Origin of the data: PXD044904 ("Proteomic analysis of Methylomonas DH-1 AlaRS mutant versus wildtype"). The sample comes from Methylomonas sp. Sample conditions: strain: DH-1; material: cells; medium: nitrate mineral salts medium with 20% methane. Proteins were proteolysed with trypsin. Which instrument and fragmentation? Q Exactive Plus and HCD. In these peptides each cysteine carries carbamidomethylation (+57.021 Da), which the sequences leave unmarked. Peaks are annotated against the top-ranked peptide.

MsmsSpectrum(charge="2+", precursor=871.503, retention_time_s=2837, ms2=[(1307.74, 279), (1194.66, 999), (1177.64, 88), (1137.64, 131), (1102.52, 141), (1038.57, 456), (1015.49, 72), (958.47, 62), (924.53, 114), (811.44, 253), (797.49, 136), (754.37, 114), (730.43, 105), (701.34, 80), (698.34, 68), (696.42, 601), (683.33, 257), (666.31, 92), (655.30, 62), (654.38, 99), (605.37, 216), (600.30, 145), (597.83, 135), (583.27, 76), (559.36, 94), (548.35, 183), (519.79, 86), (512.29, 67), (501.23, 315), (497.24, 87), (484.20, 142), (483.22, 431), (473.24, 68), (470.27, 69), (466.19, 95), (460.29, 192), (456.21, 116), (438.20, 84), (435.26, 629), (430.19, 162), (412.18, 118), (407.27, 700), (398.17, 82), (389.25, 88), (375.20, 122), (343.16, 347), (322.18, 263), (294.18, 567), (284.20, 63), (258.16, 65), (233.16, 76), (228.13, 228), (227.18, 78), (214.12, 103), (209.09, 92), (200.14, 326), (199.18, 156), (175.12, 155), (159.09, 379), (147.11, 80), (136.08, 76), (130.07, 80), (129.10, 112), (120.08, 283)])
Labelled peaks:
175.12,y1
199.18,IL-CO internal
200.14,NI-CO internal
209.09,b2
214.12,VN internal
227.18,IL internal
228.13,NI internal
284.20,LLG internal
294.18,a3
322.18,b3
343.16,NID internal
389.25,y3
407.27,a4
435.26,b4
460.29,y4
519.79,y9++
548.35,b5
559.36,y5
597.83,y11++
605.37,b6
654.38,y12++
696.42,y6
811.44,y7
924.53,y8
1038.57,y9
1137.64,y10
1177.64,y11-NH3
1194.66,y11
1307.74,y12
Ranked matches:
#1 [Gln->pyro-Glu]-QPILLGVNIDHVATLR [99%]
Molecular formula: C79H132N22O22
Calculated mass: 1740.9887 Da
Cleavages seen: 13 of 15
Protein: Pyridoxine 5'-phosphate synthase (pdxJ, A0A177N6V1)
Precursor neutral mass: 1740.991 Da
Order not shown by the fragments: Q1-P2, T14-L15